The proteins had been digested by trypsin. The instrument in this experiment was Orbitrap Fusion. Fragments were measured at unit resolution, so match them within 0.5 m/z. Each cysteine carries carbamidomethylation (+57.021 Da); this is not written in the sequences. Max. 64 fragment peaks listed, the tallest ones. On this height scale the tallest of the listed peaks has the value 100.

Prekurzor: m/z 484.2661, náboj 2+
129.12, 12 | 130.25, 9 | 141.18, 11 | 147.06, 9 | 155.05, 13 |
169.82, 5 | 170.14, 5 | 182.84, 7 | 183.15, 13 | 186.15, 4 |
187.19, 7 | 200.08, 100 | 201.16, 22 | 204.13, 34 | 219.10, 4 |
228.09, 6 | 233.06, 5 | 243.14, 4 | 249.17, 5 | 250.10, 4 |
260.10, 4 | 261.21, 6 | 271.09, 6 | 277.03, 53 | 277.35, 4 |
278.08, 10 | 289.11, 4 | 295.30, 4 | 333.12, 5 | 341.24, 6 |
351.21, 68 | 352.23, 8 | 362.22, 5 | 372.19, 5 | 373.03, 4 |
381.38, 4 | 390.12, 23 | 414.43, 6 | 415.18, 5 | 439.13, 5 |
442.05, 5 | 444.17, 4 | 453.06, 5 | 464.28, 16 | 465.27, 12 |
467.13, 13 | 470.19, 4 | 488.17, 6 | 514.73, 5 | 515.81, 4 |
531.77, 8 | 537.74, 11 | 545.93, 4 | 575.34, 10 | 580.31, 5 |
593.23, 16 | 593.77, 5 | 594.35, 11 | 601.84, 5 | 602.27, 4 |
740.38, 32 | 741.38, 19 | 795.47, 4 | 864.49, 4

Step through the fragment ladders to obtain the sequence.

For the precursor at m/z 484.2661 in charge state 2+, the neutral mass is 966.518 Da.

The y series goes from the C-terminus, and its starting value is water plus a proton (19.018):
y1 147.06: +128.04 = K/Q
y2 204.13: +57.07 = G
y3 351.21: +147.08 = F
y4 464.28: +113.07 = L/I
y5 593.23: +128.95 = E
y6 740.38: +147.15 = F
Step from the final y ion to the whole peptide (MH+): 227.14 = possibly A + R, or K/Q + V, or L/I + N (order not shown)

Putting the steps together: [gap 227.14]FELFG(K/Q). This is not a full sequence. I and L are not distinguished.

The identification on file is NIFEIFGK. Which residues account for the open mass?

The gap of 227.14 is NI, calculated 227.127.
Its calculated mass is 966.517 Da, and the precursor gives 966.518.

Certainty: 0.99
Annotated peaks: 129.12 y1-18; 147.06 y1; 186.15 y2-18; 187.19 y2-17; 200.08 a2; 204.13 y2; 228.09 b2; 351.21 y3; 352.23 y3 13C; 464.28 y4; 575.34 y5-18; 593.23 y5; 740.38 y6; 741.38 y6 13C